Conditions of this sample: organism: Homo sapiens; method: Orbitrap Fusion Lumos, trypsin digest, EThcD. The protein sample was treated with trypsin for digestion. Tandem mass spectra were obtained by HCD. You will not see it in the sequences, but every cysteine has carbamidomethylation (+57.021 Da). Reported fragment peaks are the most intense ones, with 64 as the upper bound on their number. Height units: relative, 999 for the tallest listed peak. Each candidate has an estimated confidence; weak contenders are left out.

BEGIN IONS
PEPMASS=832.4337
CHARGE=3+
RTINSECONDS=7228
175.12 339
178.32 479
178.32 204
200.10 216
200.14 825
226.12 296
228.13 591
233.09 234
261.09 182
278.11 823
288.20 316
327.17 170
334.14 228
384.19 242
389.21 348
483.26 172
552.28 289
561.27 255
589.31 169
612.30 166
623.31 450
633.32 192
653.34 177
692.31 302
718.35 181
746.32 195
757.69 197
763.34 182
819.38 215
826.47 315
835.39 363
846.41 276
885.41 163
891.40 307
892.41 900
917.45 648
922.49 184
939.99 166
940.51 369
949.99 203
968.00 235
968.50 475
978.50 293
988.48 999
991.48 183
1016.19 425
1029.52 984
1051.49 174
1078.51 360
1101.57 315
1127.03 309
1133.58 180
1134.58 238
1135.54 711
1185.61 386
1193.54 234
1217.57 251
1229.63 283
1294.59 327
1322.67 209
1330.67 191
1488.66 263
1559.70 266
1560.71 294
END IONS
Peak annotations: y1 at 175.12 | y2 at 288.20 | y4 at 589.31 | y5 at 718.35 | y6 at 846.41 | y7 at 917.45 | y8 at 988.48 | y9 at 1101.57 | y11 at 1229.63 | y12 at 1330.67 | b9 at 940.51 | b2-17 at 226.12 | b9-18 at 922.49 | b13-18^2 at 653.34 | internal PQT at 327.17 | internal PQTG at 384.19
Match: (carb)-AKPAVTESLPQTGAIAAQEWDIR (0.35)
Precursor neutral mass: 2494.279 Da